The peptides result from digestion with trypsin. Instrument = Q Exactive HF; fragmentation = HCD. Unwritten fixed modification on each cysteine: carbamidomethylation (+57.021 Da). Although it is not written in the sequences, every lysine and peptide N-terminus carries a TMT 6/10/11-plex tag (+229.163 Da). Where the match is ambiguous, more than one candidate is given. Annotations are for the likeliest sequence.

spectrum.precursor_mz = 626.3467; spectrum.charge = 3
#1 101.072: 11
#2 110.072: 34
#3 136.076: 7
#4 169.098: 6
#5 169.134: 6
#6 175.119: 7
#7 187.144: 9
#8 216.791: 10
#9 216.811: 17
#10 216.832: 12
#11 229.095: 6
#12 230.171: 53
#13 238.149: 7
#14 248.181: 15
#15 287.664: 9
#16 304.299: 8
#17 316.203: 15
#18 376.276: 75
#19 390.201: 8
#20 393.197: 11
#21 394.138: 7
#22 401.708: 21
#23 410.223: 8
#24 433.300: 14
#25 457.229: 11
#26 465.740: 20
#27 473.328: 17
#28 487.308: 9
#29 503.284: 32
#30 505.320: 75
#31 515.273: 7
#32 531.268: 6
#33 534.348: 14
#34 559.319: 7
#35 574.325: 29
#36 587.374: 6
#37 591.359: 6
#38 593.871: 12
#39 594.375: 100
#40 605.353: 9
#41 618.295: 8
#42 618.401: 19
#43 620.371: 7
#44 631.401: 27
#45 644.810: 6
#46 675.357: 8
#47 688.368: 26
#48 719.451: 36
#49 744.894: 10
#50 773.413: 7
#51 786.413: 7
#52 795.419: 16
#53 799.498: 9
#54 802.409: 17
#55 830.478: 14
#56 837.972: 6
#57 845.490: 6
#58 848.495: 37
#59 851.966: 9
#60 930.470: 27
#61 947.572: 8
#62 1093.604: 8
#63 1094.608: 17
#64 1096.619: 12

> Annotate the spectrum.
{"376.28": "y1 +K", "505.32": "y2 +E", "618.40": "y3 +L", "719.45": "y4 +T", "848.50": "y5 +E", "947.57": "y6 +V", "390.20": "b1 +C", "503.28": "b2 +I", "574.33": "b3 +A", "688.37": "b4 +N", "802.41": "b5 +N", "930.47": "b6 +Q", "487.31": "y2-H2O", "830.48": "y5-H2O", "101.07": "immonium Q", "230.17": "whole tag"}

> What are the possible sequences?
{"CIANNQVETLEK": 0.99}

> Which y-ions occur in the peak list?
y1, y2, y3, y4, y5 and y6.

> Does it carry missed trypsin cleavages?
Zero missed sites.

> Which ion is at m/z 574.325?
m/z 574.325 represents b3, namely the first 3 residues (CIA), charge 1+.